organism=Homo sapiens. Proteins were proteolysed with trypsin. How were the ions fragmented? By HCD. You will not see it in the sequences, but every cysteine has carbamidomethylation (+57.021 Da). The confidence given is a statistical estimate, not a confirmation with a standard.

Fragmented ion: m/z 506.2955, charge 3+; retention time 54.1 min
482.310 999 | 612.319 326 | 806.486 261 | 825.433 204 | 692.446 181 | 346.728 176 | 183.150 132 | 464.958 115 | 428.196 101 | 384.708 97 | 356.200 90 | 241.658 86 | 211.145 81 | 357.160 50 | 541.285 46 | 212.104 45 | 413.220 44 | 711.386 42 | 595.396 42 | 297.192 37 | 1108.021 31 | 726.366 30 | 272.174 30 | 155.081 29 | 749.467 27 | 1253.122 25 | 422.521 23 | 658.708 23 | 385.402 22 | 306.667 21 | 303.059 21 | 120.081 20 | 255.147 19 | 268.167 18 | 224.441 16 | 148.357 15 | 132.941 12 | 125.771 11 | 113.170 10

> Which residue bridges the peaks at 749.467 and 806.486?
The step is 57.019; glycine (G) has residue mass 57.021 and matches it.

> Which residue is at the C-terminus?
It is arginine (R).

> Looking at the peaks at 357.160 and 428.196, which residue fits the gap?
The gap comes to 71.036. The residue that fits is alanine (A), residue mass 71.037.

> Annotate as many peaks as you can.
272.174 y2 +PR | 482.310 y4 +PL | 241.658 y4++ | 595.396 y5 +L | 692.446 y6 +P | 346.728 y6++ | 749.467 y7 +G | 806.486 y8 +G | 357.160 b3 +PMQ | 428.196 b4 +A | 541.285 b5 +L | 612.319 b6 +A | 711.386 b7 +V | 825.433 b9 +GG | 255.147 y2-NH3 | 155.081 internal GP | 183.150 internal PL-CO | 211.145 internal PL | 212.104 internal GGP | 268.167 internal GPL

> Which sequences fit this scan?
PMQALAVGGPLPLPR
Probability correct: 0.99
Other contenders: none found

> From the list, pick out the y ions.
y2, y4, y5, y6, y7 and y8.

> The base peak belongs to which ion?
Ion: y4. m/z: 482.310. Corresponds to the last 4 residues (PLPR), charge 1+.

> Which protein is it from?
E3 ubiquitin-protein ligase RNF123 (RNF123, Q5XPI4), residues 655 to 669.